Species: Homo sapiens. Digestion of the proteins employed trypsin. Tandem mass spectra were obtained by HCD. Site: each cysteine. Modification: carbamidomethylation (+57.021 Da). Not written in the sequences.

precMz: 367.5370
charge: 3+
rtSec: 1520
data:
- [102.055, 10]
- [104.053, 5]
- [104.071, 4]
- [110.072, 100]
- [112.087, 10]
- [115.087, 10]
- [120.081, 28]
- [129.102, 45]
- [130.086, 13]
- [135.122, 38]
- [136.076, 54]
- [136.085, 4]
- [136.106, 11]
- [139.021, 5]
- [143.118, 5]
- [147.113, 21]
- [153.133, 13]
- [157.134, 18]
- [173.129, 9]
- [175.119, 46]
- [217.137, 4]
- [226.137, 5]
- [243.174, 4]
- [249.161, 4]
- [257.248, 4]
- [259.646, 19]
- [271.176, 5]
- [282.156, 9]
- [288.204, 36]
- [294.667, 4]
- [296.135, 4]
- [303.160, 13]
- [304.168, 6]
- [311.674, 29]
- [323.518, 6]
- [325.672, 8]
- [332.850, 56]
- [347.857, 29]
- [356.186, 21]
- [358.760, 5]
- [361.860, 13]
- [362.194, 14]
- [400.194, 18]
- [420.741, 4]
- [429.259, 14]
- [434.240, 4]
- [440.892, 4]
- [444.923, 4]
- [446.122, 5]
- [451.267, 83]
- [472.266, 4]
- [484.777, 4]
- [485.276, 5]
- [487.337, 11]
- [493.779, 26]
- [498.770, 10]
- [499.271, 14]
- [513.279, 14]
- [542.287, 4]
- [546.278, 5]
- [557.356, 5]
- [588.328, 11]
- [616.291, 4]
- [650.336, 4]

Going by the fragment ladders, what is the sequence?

Precursor record: m/z 367.5370 | charge 3+ | neutral mass 1099.589 Da.

Beginning at water plus a proton (19.018), read the y ions from the C-terminus:
y1 175.119: +156.101 = R
y2 288.204: +113.085 = L/I
y3 451.267: +163.063 = Y
y4 588.328: +137.061 = H
Step from the final y ion to the whole peptide (MH+): 512.27 = residues left unassigned

b series read N-terminus first; origin at a proton (1.007):
b? 400.194: +399.187 = residues left unassigned
b? 513.279: +113.085 = L/I
b? 650.336: +137.057 = H
Step from the final b ion to the whole peptide (MH+ - H2O): 432.25 = residues left unassigned

Together the steps give <399.187>LHYLR, with each open stretch written as its mass. Mass does not tell L from I, so L stands for either.

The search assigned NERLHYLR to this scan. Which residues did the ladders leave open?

399.187 = NER (calculated 399.187)
Total: 1099.589 Da calculated, 1099.589 Da from the precursor.

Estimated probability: 99%
Ion assignments:
immonium H 110.072
y3 451.267
immonium Y 136.076
y1 175.119
y2 288.204
y7(2+) 493.779
b3 400.194
prec-NH3(3+) iso1 362.194
b4 513.279
y6(2+) 429.259
prec-NH3(3+) 361.860
y4 588.328
immonium R-NH3 112.087
immonium E 102.055
b5(2+) 325.672
y2-NH3 271.176
y7-H2O(2+) iso1 485.276
y3(2+) 226.137
y7-H2O(2+) 484.777
b5 650.336
y4(2+) 294.667
y3-NH3 434.240